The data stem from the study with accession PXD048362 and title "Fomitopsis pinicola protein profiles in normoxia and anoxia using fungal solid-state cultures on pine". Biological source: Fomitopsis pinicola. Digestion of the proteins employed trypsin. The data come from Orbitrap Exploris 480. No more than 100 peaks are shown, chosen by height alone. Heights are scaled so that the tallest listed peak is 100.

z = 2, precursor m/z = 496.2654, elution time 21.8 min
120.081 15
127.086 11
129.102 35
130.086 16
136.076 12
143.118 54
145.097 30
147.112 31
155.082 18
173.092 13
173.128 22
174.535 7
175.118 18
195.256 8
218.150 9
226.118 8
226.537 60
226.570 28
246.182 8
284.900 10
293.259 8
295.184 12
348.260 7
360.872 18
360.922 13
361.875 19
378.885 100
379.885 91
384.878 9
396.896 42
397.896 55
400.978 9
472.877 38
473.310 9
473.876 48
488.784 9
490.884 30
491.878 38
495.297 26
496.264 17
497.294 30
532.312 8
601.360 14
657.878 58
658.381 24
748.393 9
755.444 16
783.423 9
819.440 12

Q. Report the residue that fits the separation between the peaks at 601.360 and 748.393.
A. Difference 147.033, in line with methionine (M) with oxidation (residue mass 147.035).

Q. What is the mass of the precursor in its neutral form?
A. The expression (m/z − 1.00728) × 2 evaluates to 990.516 Da.

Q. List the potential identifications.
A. ATAM[Oxidation]QNLVK
Reliability: confident

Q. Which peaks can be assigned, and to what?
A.
mz,ion
129.102,y1-H2O
147.112,y1
145.097,a2
155.082,b2-H2O
496.264,p++
130.086,y1-NH3
755.444,y7-CH4SO
601.360,y5
173.092,b2
819.440,y7
473.310,y4
748.393,y6
226.118,b3-H2O
246.182,y2